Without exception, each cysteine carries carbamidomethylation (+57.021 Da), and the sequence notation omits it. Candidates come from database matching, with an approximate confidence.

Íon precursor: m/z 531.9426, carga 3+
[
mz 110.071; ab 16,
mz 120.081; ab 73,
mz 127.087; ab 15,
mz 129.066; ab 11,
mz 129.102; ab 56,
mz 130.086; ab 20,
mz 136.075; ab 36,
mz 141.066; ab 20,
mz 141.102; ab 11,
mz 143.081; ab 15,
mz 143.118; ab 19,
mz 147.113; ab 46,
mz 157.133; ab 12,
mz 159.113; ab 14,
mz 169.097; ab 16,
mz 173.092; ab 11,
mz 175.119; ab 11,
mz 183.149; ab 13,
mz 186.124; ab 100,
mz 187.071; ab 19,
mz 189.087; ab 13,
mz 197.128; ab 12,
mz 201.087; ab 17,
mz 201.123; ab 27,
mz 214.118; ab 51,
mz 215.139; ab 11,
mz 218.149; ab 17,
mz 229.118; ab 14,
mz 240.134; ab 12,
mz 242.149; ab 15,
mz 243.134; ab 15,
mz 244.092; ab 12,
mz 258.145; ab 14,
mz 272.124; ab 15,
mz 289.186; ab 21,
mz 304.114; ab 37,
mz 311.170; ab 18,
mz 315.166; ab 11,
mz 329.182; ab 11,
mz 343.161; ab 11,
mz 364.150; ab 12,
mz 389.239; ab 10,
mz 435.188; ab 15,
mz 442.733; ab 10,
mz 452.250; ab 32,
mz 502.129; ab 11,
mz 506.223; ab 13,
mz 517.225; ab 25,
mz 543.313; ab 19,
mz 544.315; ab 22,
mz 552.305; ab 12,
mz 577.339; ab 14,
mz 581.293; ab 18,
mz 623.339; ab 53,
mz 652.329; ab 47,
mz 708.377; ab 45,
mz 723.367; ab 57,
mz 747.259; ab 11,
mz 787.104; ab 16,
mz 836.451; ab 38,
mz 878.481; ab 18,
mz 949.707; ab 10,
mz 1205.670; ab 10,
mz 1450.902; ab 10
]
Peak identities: y1 +K = 147.11; y2 +A = 218.15; y3 +A = 289.19; y4 +Y = 452.25; y5 +E = 581.29; y6 +A = 652.33; y7 +A = 723.37; y8 +L = 836.45; b2 +NV = 214.12; b3 +T = 315.17; b5 +SD = 517.23; y1-H2O = 129.10; y1-NH3 = 130.09; y2-NH3 = 201.12; a2 = 186.12; internal-AAE = 272.12; internal-TSD = 304.11; internal-AEY = 364.15; internal-AAEY = 435.19; immonium Y = 136.08
Peptide call: NVTSDLQLAAEYAAK (high)
Chemical formula: C69H112N18O25; Theoretical neutral mass: 1592.8046 Da; Error: +0.9 ppm; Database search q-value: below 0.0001; From protein: Forkhead box K1 (foxk1, A0A8C4H657); Measured neutral mass: 1592.806 Da

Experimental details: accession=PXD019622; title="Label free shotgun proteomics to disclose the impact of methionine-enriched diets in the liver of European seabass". The specimen is from Dicentrarchus labrax. Conditions of this sample: material: liver; time: 85 days of feeding. The peptides come from proteins digested with trypsin. Instrument: Q Exactive.